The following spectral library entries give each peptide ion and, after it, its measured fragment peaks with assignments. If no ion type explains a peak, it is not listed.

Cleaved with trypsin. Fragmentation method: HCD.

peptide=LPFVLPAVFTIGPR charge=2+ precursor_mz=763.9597
(120.08,21) immonium F
(143.12,2) internal AV-CO
(155.08,2) internal GP
(169.10,3) internal PA
(171.11,1) internal AV
(175.12,4) y1+
(183.15,12) a2+
(185.17,2) internal VL-CO
(197.13,2) internal TI-H2O
(211.14,18) b2+
(213.16,2) internal VL
(215.14,3) internal TI
(217.13,9) internal PF-CO
(219.15,4) internal FV-CO
(245.13,23) internal PF
(247.14,4) internal FV
(268.17,3) internal PAV
(310.22,1) internal VLP
(312.17,1) y3-NH3+
(329.19,2) y3+
(340.20,2) b3-H2O+
(344.20,33) internal PFV
(358.21,17) b3+
(360.23,1) internal FVL
(429.29,17) a4+
(457.28,24) b4+
(479.28,3) y9++
(542.37,7) a5+
(543.33,1) y5+
(570.37,2) b5+
(690.39,4) y6+
(789.46,3) y7+
(860.50,5) y8+
(940.52,2) y9-NH3+
(957.55,100) y9+
(1070.64,26) y10+
(1169.71,13) y11+
(1316.78,11) y12+
(1413.83,1) y13+
Reliability: near certain, 99%

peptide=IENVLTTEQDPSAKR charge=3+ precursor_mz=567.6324
(158.09,6) y1-NH3+
(175.12,45) y1+
(185.09,9) internal PS
(185.17,11) internal VL-CO
(186.12,41) internal NV-CO
(200.14,21) internal AK
(203.10,8) internal TT
(213.16,6) internal VL
(214.12,26) internal NV
(215.14,55) a2+
(226.08,8) internal EN-H2O
(243.14,36) b2+
(244.09,22) internal EN
(279.67,14) y5++
(325.15,6) internal ENV-H2O
(327.21,8) internal NVL
(343.16,12) internal ENV
(357.18,21) b3+
(428.25,8) a4+
(456.25,8) b4+
(461.29,6) y4+
(516.26,11) y9++
(558.34,100) y5+
(623.33,14) y11++
(673.37,20) y6+
(801.43,25) y7+
(930.47,21) y8+
(1031.52,29) y9+
(1132.56,34) y10+
(1245.65,15) y11+
Reliability: near certain, 99%